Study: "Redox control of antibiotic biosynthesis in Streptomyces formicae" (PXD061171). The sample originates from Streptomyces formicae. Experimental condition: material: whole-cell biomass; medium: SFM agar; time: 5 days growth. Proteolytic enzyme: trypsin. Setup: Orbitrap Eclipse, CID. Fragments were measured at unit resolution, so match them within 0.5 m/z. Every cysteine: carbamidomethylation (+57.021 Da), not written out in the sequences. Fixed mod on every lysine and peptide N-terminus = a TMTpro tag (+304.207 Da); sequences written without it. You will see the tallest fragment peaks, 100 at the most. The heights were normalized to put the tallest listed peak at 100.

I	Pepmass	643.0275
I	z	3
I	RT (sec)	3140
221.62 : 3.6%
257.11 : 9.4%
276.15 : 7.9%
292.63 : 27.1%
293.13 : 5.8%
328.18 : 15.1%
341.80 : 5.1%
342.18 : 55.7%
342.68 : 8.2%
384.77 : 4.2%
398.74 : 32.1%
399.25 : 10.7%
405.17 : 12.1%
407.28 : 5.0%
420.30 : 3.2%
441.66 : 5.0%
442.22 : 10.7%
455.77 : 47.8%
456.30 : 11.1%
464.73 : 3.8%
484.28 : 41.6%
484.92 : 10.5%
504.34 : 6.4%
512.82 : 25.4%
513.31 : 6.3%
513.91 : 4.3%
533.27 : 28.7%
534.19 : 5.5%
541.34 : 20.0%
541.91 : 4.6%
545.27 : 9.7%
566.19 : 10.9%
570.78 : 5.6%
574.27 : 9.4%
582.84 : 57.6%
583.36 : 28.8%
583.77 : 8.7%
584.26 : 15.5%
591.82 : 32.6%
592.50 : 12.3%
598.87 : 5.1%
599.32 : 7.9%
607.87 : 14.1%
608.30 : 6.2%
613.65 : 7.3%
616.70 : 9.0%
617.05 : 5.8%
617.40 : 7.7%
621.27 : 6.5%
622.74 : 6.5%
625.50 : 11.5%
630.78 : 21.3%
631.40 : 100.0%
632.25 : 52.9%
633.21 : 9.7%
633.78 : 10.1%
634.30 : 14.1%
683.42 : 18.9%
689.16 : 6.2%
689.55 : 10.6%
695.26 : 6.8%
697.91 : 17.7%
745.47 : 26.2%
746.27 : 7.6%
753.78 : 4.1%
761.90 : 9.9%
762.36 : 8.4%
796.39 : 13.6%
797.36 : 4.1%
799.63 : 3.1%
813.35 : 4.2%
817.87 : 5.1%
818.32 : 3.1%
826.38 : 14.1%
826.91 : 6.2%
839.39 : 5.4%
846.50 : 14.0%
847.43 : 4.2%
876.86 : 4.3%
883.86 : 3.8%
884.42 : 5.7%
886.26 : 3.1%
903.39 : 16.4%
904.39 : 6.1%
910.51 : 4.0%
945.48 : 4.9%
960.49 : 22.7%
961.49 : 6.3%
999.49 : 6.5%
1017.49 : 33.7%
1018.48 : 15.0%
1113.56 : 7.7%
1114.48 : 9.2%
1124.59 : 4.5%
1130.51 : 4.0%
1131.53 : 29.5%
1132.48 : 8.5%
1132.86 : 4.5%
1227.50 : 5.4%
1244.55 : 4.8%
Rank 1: HAAVLNGGGTIVQETR (99%)
Formula: C76[13C]7H140N24[15N]2O26 | Calculated monoisotopic mass: 1926.0608 Da | Mass error: -0.0 ppm | Matched intensity: 60% | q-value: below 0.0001 | Source protein: Aspartyl/glutamyl-tRNA(Asn/Gln) amidotransferase subunit B (gatB, A0A291QGN3) | Location: 259-274 | Protein's organism: Streptomyces formicae | Precursor neutral mass: 1926.061 Da | Order not fixed by the main ion series: T15-R16
Peak annotations: y2 = 276.15; y3 = 405.17; y4 = 533.27; y5 = 632.25; y6 = 745.47; y7 = 846.50; y8 = 903.39; y9 = 960.49; y10 = 1017.49; y11 = 1131.53; y11++ = 566.19; y12 = 1244.55; y12++ = 622.74; b1 = 442.22; b1++ = 221.62; b2 = 513.31; b2++ = 257.11; b3++ = 292.63; b4 = 683.42; b4++ = 342.18; b5 = 796.39; b5++ = 398.74; b6 = 910.51; b6++ = 455.77; b7++ = 484.28; b8++ = 512.82; b9++ = 541.34; b10++ = 591.82; b12++ = 697.91; b13++ = 761.90; b14++ = 826.38; y10-H2O = 999.49; y11-H2O = 1113.56; y11-NH3 = 1114.48; b10-H2O++ = 582.84; y4 isotope = 534.19; y5 isotope = 633.21; b5 isotope = 797.36; y7 isotope = 847.43; y8 isotope = 904.39; y9 isotope = 961.49; y10 isotope = 1018.48; y11 isotope = 1132.48